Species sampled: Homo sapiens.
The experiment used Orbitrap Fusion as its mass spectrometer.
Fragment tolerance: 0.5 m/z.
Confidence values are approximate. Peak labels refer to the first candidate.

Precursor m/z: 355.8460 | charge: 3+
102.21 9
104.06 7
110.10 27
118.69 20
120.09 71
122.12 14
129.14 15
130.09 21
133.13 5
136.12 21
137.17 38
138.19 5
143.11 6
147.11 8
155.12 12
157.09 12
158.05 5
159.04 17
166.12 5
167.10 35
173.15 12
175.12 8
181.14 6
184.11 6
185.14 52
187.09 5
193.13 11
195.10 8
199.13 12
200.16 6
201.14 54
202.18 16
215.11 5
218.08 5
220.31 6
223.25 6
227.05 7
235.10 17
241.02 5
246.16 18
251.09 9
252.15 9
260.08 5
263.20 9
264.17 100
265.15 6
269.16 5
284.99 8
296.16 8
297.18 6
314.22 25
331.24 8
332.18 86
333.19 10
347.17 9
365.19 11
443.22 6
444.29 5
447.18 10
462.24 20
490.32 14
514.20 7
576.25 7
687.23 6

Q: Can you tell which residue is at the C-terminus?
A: Arginine (R).

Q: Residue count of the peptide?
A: It has 8 residues.

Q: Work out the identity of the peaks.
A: {"y(1) +R[Label:13C(6)15N(4)]": 185.14, "y(2) +F": 332.18, "y(3) +D": 447.18, "y(4) +E": 576.25, "b(2) +R[Label:13C(6)15N(4)]P": 264.17, "b(4) +PE": 490.32, "y(2)-H2O": 314.22, "y(1)-H2O or y(2)++": 167.10, "imm(F)": 120.09}

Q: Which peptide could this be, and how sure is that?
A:
* R[Label:13C(6)15N(4)]PPEEDFR[Label:13C(6)15N(4)] - 0.98

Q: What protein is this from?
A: RNA-binding protein 12B (RBM12B, Q8IXT5), residues 677 to 684.